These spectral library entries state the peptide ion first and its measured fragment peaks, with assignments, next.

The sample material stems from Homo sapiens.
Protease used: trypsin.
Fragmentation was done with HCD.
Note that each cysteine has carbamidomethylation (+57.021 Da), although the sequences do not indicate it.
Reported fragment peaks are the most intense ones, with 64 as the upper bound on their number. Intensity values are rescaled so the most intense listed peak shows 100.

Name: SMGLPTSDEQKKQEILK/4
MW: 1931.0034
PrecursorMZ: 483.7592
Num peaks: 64
101.071 5 imm. Q
102.055 9 imm. E
104.053 6 imm. M
110.072 12
120.081 19
129.102 53 y1-H2O
130.065 8
130.086 20 y1-NH3
136.076 23
143.081 100
143.118 49 GL-CO internal
147.113 29 y1
170.060 5
171.076 5
171.113 23 GL internal
173.128 5
175.119 18
181.098 3 PT-H2O internal
189.069 5 MG internal
191.085 51 a2
197.129 4
199.108 10 PT internal
199.180 13 IL-CO internal
201.123 6
214.118 7
219.080 17 b2
227.175 6 IL internal
234.144 4
235.075 4
240.133 4
242.137 3
242.185 4 y2-H2O
258.142 4
260.196 14 y2
269.136 3
276.101 25 b3
343.209 17
361.191 7 a4
373.219 8
389.186 4 b4
401.168 6 PTSD internal
456.293 7
499.308 5 y8-NH3^2
502.323 3 y4
515.282 40 y13^3
563.335 6 y9-H2O^2
572.346 4 y9^2
585.341 6
613.364 4
629.852 5 y10^2
630.374 6
642.825 5
655.281 3
673.370 21 y11^2
699.373 6
706.348 3
715.390 4
723.893 27 y12^2
728.884 12
758.478 7 y6
763.420 4 y13-H2O^2
763.916 4 y13-H2O^2+i
772.420 22 y13^2
869.394 4
Confidence in the match: 99%